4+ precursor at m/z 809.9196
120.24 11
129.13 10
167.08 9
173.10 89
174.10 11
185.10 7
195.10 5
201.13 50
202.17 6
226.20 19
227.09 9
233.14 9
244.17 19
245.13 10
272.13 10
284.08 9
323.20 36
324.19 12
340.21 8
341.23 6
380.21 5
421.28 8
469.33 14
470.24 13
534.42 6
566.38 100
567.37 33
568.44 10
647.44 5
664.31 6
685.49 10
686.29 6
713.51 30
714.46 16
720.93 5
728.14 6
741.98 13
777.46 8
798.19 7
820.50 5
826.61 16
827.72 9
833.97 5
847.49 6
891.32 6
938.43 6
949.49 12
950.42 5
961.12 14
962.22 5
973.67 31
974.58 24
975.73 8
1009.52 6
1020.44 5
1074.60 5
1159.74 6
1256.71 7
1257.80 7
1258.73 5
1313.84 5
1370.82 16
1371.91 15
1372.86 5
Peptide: unidentified
Neutral mass: 3235.649 Da

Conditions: The sample comes from Mus musculus. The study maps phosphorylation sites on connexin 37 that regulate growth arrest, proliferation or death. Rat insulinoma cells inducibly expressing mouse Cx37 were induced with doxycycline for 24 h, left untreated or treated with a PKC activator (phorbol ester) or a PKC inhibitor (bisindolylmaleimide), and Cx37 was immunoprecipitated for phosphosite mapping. Experimental condition: strain: iRin37-WT (rat insulinoma cell line); material: cells, immunoprecipitated Cx37 gel band; genotype: doxycycline-inducible wild type Cx37; time: 24 h doxycycline induction; extract: Cx37 immunoprecipitation, in-gel trypsin digest. Data acquired on Orbitrap Fusion Lumos. MS2 resolution: low (0.5 m/z tolerance).